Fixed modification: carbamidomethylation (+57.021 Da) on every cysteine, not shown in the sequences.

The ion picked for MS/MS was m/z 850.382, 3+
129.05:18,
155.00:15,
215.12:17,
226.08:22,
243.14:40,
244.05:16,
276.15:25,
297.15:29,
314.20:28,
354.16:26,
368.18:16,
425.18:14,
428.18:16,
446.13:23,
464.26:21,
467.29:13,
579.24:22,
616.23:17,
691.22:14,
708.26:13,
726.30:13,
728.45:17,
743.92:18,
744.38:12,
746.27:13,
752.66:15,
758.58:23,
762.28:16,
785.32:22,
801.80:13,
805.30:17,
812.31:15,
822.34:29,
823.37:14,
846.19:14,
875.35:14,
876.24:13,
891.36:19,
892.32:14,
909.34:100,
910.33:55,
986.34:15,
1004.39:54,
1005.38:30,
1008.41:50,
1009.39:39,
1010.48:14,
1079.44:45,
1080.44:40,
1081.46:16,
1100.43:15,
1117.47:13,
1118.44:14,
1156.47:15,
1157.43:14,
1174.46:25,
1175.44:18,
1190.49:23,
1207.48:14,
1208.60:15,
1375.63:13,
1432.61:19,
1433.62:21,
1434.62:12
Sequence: IEAAGGSCEEIGPAQAVSNEDSTKE
Probability correct: 0.99
Modified residues: only the fixed ones | Formula: C102H165N29O45S | Calculated monoisotopic mass: 2548.1235 Da | Matched intensity: 62% | Organism: Trichodesmium erythraeum | Observed mass: 2548.124 Da
Fragment matches: 276.15 (y2+ +KE), 464.26 (y4+ +ST), 579.24 (y5+ +D), 708.26 (y6+ +E), 822.34 (y7+ +N), 909.34 (y8+ +S), 1008.41 (y9+ +V), 1079.44 (y10+ +A), 1207.48 (y11+ +Q), 1375.63 (y13+ +PA), 1432.61 (y14+ +G), 1118.44 (y22++), 243.14 (b2+ +IE), 314.20 (b3+ +A), 746.27 (b8+), 875.35 (b9+ +E), 1004.39 (b10+ +E), 1117.47 (b11+ +I), 1174.46 (b12+ +G), 691.22 (y6-NH3+), 805.30 (y7-NH3+), 891.36 (y8-H2O+), 1190.49 (y11-NH3+), 1156.47 (b12-H2O+), 762.28 (b16-H2O++), 215.12 (a2+), 986.34 (b10-H2O+ or b20++), 823.37 (y7+ 13C), 910.33 (y8+ 13C), 1005.38 (b10+ 13C), 1009.39 (y9+ 13C), 1175.44 (b12+ 13C), 1433.62 (y14+ 13C)

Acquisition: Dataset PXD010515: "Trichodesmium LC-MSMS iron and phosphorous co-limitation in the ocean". The sample analysed here came from Trichodesmium erythraeum IMS101. Sample details: strain: IMS101. Peptides were produced with trypsin as the protease. Instrument | Orbitrap Fusion. MS2 resolution: low (0.5 m/z tolerance).